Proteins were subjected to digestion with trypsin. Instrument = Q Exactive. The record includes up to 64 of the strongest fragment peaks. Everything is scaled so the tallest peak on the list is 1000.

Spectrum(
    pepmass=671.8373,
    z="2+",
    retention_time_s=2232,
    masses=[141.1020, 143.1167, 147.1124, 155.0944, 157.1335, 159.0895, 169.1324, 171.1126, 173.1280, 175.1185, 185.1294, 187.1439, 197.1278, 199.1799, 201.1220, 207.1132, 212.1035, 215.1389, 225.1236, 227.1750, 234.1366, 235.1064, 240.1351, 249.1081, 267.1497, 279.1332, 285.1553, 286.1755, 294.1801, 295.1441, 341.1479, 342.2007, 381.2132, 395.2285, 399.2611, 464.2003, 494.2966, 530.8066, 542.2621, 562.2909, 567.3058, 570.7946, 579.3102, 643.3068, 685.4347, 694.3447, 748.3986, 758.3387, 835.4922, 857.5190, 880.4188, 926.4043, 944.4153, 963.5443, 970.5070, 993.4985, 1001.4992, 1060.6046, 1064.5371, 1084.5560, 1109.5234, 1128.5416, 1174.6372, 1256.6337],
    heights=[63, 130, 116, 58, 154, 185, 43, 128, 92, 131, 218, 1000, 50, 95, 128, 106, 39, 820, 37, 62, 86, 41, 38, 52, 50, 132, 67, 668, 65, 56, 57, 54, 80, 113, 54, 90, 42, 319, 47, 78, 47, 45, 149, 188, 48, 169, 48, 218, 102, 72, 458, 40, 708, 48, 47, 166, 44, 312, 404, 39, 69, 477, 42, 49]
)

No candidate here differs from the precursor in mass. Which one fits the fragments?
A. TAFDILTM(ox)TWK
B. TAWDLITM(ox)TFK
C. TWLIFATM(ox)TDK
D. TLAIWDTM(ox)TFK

Best fit: D
Totals of matched b and y ions: 1 for A, 5 for B, 1 for C and 11 for D.

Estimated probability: 99%
Explained peaks: 147.11 -> y1 | 157.13 -> internal-LA-CO | 159.09 -> imm(W) | 185.13 -> internal-LA | 187.14 -> a2 | 197.13 -> b2-H2O | 215.14 -> b2 | 286.18 -> b3 | 294.18 -> y2 | 395.23 -> y3 | 399.26 -> b4 | 464.20 -> y7-NH3++ | 542.26 -> y4 | 579.31 -> y5-CH4SO | 643.31 -> y5 | 758.34 -> y6 | 880.42 -> y7-CH4SO | 926.40 -> y7-H2O | 944.42 -> y7 | 993.50 -> y8-CH4SO | 1064.54 -> y9-CH4SO | 1128.54 -> y9